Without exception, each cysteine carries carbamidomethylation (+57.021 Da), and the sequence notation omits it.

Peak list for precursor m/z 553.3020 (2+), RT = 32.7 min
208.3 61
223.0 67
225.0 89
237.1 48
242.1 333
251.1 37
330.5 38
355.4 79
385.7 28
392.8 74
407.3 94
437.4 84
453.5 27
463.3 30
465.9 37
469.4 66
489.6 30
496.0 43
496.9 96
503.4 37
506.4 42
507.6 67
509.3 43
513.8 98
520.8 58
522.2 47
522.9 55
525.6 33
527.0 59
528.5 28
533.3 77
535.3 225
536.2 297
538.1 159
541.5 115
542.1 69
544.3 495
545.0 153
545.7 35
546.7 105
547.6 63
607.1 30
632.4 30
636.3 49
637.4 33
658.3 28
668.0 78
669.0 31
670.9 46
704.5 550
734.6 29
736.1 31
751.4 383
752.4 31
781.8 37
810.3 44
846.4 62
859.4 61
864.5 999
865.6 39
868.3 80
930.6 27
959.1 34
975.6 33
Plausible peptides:
1. LQINTEM(ox)LK [99%]
Precursor error: +4.1 ppm
Bond coverage: 6 of 8
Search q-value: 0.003
Source protein: ATP-binding component of ABC transporter (sufC, Q1MG55)
Assignments: 225.0 b2-NH3 | 242.1 b2 | 355.4 b3 | 407.3 y3 | 469.4 b4 | 496.9 y8 2+ | 536.2 y4 | 544.3 prec-H2O 2+ | 751.4 y6 | 752.4 y6 13C | 864.5 y7 | 865.6 y7 13C | 975.6 y8-NH3

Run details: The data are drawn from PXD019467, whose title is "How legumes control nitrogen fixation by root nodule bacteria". Sampled organism(s): Rhizobium johnstonii 3841. Experimental condition: strain: 3841; material: bacterial cells (nodule bacteroids mixed with free-living cells); mix: unlabelled pea nodule bacteroids vs 15N-labelled free-living cells (AMS with succinate). Digestion: trypsin. For these measurements the instrument was LTQ Orbitrap and fragmentation was done by CID. Fragment m/z values are accurate only to about 0.5.